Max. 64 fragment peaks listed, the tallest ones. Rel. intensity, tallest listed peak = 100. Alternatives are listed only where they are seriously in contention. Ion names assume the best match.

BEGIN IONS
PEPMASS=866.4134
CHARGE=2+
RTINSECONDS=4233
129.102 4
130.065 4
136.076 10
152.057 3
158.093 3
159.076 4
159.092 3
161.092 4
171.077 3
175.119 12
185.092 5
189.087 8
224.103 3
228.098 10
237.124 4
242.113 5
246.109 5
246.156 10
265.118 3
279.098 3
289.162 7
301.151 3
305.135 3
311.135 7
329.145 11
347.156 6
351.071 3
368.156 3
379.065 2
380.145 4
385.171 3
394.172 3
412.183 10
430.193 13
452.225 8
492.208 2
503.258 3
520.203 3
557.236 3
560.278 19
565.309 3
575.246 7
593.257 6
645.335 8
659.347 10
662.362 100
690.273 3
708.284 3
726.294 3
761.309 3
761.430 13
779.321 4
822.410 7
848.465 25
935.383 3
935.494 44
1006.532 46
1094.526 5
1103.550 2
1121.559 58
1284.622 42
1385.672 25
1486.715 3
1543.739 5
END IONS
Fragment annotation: Imm-Y 136.076; y1-NH3 158.093; int GT 159.076; a2 161.092; b2-H2O 171.077; y1 175.119; b2 189.087; b3-H2O 228.098; int TY-CO 237.124; b3 246.109; int TY 265.118; int YD 279.098; y2 289.162; b4-H2O 329.145; b4 347.156; int TYD 380.145; b5-H2O 430.193; y3 452.225; y4 565.309; b6-H2O 593.257; y5-NH3 645.335; y5 662.362; b7-H2O 708.284; b7 726.294; y6 761.430; b8-H2O 779.321; y7 848.465; y8 935.494; y9 1006.532; y10-H2O 1103.550; y10 1121.559; y11 1284.622; y12 1385.672; y13 1486.715; y14 1543.739
Sequence: TSGTTYDASSVPIYNR
Reliability: very strong, 99%
Other possibilities: none
Modified residues: none | Calculated mass: 1730.8111 Da | Error: +0.6 ppm | Explained intensity: 78%

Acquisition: Enzyme: trypsin. Spectra were acquired by HCD fragmentation; the instrument was Q Exactive HF.